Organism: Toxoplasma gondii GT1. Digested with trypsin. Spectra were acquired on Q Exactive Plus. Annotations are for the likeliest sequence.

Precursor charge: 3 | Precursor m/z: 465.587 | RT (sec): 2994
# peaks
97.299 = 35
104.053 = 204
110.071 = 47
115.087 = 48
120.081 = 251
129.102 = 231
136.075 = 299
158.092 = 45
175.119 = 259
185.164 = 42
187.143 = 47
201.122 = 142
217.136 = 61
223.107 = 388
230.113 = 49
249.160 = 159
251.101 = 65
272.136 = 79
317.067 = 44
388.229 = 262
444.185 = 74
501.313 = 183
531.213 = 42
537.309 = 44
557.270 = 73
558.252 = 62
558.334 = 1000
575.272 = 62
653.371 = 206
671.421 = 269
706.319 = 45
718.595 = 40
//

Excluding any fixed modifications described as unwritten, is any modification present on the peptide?
No.

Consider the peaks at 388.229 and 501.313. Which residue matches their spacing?
The residue matching the gap of 113.084 is leucine or isoleucine (L/I), residue mass 113.084.

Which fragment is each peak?
y1 +R = 175.12, y3 +VN = 388.23, y4 +L = 501.31, y5 +G = 558.33, y6 +I = 671.42, y10(2+) = 537.31, b2 +SY = 251.10, y1-NH3 = 158.09, y2-NH3 = 272.14, b7-H2O = 706.32, a2 = 223.11, int. SL = 201.12, int. AAS = 230.11, imm M = 104.05, imm Y = 136.08

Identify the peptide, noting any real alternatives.
SYAASLMIGLVNR
Conf.: 99%

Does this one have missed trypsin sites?
The peptide contains none.